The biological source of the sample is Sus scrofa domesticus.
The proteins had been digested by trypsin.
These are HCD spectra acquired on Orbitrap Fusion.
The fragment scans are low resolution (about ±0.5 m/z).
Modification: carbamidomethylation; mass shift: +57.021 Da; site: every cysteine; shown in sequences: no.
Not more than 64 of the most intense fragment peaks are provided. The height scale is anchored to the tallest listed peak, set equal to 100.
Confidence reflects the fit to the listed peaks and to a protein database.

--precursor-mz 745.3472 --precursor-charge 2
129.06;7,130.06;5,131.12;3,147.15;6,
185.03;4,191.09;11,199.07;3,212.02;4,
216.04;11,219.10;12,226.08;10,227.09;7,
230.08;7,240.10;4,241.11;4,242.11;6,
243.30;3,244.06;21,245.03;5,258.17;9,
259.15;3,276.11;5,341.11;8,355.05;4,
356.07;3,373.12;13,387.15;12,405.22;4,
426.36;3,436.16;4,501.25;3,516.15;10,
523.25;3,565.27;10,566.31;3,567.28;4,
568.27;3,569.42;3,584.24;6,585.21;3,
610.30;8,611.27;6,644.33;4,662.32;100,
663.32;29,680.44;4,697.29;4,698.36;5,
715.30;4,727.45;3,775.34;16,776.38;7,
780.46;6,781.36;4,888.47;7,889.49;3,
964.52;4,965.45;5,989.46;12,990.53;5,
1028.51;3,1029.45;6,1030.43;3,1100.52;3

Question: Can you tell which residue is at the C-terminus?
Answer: K = lysine.

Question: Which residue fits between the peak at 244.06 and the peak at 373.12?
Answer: Delta = 129.06; match: glutamate (E) (residue mass 129.04).

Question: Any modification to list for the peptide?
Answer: No modification to report.

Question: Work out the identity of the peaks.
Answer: 662.32 [y5], 663.32 [y5 iso1], 244.06 [b2], 775.34 [y6], 373.12 [b3], 387.15 [y3-H2O], 989.46 [y8], 216.04 [a2], 565.27 [y4], 226.08 [b2-H2O], 258.17 [y2-H2O], 129.06 [y1-H2O], 888.47 [y7], 776.38 [y6 iso1], 584.24 [b5-H2O], 147.15 [y1], 276.11 [y2], 990.53 [y8 iso1], 698.36 [b6-NH3], 405.22 [y3], 644.33 [y5-H2O], 355.05 [b3-H2O], 697.29 [b6-H2O], 715.30 [b6], 1100.52 [y9-NH3], 566.31 [y4 iso1], 889.49 [y7 iso1], 501.25 [b4]

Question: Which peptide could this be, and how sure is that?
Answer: NEEQTLIPCEEK (high)

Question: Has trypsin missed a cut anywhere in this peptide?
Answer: It has none.

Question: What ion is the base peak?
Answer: The peak at m/z 662.32 comes from y5, that is, the last 5 residues (PCEEK), charge 1+.

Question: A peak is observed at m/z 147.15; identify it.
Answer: The signal at m/z 147.15 is annotated y1: the last residue (K), charge 1+.